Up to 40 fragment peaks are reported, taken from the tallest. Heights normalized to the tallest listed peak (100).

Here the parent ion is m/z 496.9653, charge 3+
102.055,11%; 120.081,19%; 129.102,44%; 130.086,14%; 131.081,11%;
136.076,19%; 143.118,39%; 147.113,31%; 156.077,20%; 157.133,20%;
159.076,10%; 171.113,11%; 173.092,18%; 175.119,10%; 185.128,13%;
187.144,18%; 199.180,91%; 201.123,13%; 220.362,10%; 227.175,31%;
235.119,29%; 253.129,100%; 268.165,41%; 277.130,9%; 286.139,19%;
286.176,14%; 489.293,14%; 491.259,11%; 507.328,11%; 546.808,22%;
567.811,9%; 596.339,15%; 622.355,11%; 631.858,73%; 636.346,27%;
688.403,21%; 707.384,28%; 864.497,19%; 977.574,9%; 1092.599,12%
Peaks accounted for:
y1+ 147.113
y4+ 507.328
y5+ 622.355
y7+ 864.497
y8+ 977.574
y8++ 489.293
y9+ 1092.599
y9++ 546.808
y10++ 596.339
y11++ 631.858
y12++ 688.403
b2+ 227.175
y1-H2O+ 129.102
y1-NH3+ 130.086
y2-NH3+ 201.123
a2+ 199.180
AV-CO internal 143.118
IA-CO internal 157.133
AV internal 171.113
IA internal 185.128
AVD internal 286.139
immonium F 120.081
Sequence: IIAVDINKDK(+14.02)FAK, probability 0.85 or other, probability 0.15
Modifications: methylation on K10 | Calculated monoisotopic mass: 1487.8712 Da | Precursor error: +1.9 ppm | Share of listed intensity explained: 58% | Bond coverage: 9 of 12

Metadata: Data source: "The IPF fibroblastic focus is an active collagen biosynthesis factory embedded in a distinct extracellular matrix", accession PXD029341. The sample was taken from Homo sapiens. Conditions of this sample: material: lung tissue, laser capture microdissected; clinical group: non-fibrotic control. The peptides result from digestion with trypsin. Note that the data were acquired on Q Exactive HF with HCD fragmentation.